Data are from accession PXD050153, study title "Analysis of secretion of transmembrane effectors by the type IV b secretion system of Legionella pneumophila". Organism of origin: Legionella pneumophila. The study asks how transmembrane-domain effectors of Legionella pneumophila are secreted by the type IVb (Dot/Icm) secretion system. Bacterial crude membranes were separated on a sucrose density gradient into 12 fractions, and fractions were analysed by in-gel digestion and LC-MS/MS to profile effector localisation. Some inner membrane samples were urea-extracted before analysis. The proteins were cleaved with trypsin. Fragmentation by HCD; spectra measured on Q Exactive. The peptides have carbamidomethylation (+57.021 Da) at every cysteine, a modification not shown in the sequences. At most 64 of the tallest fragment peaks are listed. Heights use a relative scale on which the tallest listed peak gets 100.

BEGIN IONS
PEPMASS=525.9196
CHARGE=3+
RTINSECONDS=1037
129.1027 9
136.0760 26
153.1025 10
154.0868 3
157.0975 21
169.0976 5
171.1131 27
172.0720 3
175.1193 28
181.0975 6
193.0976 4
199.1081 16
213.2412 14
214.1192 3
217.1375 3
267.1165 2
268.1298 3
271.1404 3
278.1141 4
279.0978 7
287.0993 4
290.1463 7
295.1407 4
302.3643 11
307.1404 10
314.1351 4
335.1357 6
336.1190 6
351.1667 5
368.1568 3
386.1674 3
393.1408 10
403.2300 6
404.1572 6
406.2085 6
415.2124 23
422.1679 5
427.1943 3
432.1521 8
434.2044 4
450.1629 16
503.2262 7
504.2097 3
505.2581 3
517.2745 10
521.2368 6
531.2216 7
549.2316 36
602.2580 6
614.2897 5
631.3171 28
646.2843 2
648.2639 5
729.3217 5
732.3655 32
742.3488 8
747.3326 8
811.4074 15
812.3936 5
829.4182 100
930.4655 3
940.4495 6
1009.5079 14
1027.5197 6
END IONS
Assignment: VGGGYDPTPTNNIDR (0.99)
Modified residues: none; Formula: C66H102N20O25; Theoretical neutral mass: 1574.7325 Da; Precursor mass error: +2.8 ppm; Explained intensity: 77%; Cleavages seen: 13 of 14
Fragment matches: 129.1027 = a2; 136.0760 = Imm-Y; 157.0975 = b2; 171.1131 = int. PT-CO; 172.0720 = int. GGG; 175.1193 = y1; 181.0975 = int. PT-H2O; 199.1081 = int. PT; 214.1192 = b3; 271.1404 = b4; 278.1141 = int. GGY; 279.0978 = int. YD; 290.1463 = y2; 314.1351 = int. DPT; 335.1357 = int. GGGY; 336.1190 = int. GYD; 393.1408 = int. GGYD; 403.2300 = y3; 406.2085 = y7-H2O^2; 415.2124 = y7^2; 427.1943 = int. PTNN; 434.2044 = b5; 505.2581 = y9-H2O^2; 517.2745 = y4; 521.2368 = a6; 531.2216 = b6-H2O; 549.2316 = b6; 614.2897 = y5-NH3; 631.3171 = y5; 646.2843 = b7; 729.3217 = b8-H2O; 732.3655 = y6; 747.3326 = b8; 811.4074 = y7-H2O; 812.3936 = y7-NH3; 829.4182 = y7; 930.4655 = y8; 1009.5079 = y9-H2O; 1027.5197 = y9